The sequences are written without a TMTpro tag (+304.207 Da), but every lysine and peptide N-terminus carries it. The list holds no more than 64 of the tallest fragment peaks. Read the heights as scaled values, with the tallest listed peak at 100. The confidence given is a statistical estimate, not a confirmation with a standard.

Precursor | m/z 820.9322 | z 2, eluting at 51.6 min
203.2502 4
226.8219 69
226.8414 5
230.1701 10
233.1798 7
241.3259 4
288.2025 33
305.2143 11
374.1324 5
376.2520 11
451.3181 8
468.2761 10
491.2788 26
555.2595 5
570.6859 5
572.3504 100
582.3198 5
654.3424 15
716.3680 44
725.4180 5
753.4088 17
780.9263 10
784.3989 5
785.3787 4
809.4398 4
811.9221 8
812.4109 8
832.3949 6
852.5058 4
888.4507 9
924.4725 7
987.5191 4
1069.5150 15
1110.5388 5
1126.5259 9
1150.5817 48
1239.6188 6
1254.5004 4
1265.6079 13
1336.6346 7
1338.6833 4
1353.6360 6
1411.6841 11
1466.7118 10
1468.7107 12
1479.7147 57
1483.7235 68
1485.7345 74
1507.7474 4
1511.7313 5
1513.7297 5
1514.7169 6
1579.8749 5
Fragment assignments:
y6	572.3504
y9 +SND	888.4507
y10 +V	987.5191
y11 +Y	1150.5817
y12 +D	1265.6079
b1 +A	376.2520
b2 +D	491.2788
b3 +Y	654.3424
b4 +V	753.4088
b7 +SND	1069.5150
b8 +G	1126.5259
b9 +I	1239.6188
b10 +V	1338.6833
y8-NH3	784.3989
a4	725.4180
parent-H2O²⁺	811.9221
parent-NH3²⁺	812.4109
int SNDG	374.1324
whole tag	305.2143
Assignment: ADYVSNDGIVAGR (prob. 0.99)
Molecular formula: C64[13C]7H114N18[15N]2O24; Calculated mass: 1639.8490 Da; Mass error: +0.5 ppm; Matched intensity: 38%; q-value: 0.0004; Order not shown by the fragments: S5-D7, A11-R13

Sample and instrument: Proteins were cut into peptides with trypsin. Data acquired on Orbitrap Fusion Lumos.